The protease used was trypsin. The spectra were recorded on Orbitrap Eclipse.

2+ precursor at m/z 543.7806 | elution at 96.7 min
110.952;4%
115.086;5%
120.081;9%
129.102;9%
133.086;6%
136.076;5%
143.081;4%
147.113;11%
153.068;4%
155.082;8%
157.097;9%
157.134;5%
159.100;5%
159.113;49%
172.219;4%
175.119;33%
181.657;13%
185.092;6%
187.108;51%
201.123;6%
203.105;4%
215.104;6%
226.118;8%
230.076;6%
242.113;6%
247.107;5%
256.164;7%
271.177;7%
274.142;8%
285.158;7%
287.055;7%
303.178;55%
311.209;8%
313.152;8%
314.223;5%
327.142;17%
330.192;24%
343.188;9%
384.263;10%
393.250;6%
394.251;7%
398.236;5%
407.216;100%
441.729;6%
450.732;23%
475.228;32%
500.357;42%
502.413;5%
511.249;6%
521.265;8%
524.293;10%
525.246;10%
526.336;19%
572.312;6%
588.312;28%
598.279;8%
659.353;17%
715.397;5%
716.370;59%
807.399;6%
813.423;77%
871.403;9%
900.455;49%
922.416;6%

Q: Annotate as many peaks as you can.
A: [(407.216, "y8^2"), (813.423, "y8"), (716.370, "y7"), (303.178, "y2"), (187.108, "b2"), (159.113, "a2"), (900.455, "y9"), (175.119, "y1"), (475.228, "y4"), (588.312, "y5"), (450.732, "y9^2"), (659.353, "y6"), (157.097, "int SP-28"), (274.142, "b3"), (313.152, "int SPGA"), (226.118, "int PGA"), (155.082, "int PG"), (511.249, "int PGALGD"), (242.113, "int SPG"), (185.092, "int SP"), (441.729, "y9-18^2")]

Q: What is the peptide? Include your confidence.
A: SVSPGALGDQR
Match probability: 99%
Alternatives: none in contention

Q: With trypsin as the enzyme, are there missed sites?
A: Missed cleavages: none.

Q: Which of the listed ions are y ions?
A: y1, y2, y4, y5, y6, y7, y8 and y9.

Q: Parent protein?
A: Coproheme decarboxylase (chdC, P9WL45), residues 22 to 32.